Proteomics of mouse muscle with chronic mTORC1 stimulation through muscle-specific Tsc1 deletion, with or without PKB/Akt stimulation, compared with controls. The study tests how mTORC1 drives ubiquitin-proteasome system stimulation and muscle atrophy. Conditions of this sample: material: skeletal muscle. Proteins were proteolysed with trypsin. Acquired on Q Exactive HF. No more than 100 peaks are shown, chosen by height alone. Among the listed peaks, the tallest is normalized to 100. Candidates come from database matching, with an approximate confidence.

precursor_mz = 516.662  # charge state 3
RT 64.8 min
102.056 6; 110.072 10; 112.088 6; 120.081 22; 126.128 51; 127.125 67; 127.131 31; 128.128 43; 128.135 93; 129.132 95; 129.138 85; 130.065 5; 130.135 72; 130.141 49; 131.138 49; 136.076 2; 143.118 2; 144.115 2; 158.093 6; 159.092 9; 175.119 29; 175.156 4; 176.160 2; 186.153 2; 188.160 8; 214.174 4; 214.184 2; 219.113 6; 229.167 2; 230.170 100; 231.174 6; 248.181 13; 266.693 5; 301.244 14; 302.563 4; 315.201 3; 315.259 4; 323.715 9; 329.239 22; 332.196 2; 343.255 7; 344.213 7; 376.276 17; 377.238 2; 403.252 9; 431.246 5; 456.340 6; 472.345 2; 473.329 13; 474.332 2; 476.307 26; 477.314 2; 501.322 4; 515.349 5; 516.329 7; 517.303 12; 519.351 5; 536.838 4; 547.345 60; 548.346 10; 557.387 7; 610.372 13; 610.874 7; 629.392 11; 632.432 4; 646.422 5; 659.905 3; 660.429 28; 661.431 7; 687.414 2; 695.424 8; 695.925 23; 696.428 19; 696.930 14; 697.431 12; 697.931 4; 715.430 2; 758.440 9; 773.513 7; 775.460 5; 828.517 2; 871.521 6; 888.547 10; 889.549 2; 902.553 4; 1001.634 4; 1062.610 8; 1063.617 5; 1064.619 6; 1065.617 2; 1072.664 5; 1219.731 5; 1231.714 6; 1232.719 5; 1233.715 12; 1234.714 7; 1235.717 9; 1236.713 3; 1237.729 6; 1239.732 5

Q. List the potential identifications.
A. [TMT6plex]-VFAILENK[TMT6plex]R (99%)

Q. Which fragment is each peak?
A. 175.119 (y1), 266.693 (y2^2), 646.422 (y3), 323.715 (y3^2), 775.460 (y4), 888.547 (y5), 1001.634 (y6), 501.322 (y6^2), 1072.664 (y7), 536.838 (y7^2), 1219.731 (y8), 610.372 (y8^2), 329.239 (b1), 476.307 (b2), 547.345 (b3), 660.429 (b4), 773.513 (b5), 902.553 (b6), 158.093 (y1-17), 629.392 (y3-17), 315.201 (y3-17^2), 758.440 (y4-17), 871.521 (y5-17), 301.244 (a1), 519.351 (a3), 632.432 (a4), 219.113 (FA internal), 332.196 (FAI internal), 102.056 (Imm-E), 112.088 (Imm-R-17), 120.081 (Imm-F), 230.170 (intact tag), 126.128 (reporter ion), 127.125 (reporter ion), 127.131 (reporter ion), 128.128 (reporter ion), 128.135 (reporter ion), 129.132 (reporter ion), 129.138 (reporter ion), 130.135 (reporter ion), 130.141 (reporter ion), 131.138 (reporter ion), 231.174 (intact tag isotope), 477.314 (b2 isotope), 548.346 (b3 isotope), 610.874 (y8^2 isotope), 661.431 (b4 isotope), 889.549 (y5 isotope)

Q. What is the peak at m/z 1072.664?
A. What appears at m/z 1072.664 is y7, namely the last 7 residues (AILENKR), charge 1+.

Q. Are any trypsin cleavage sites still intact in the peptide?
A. 1 skipped, after K8.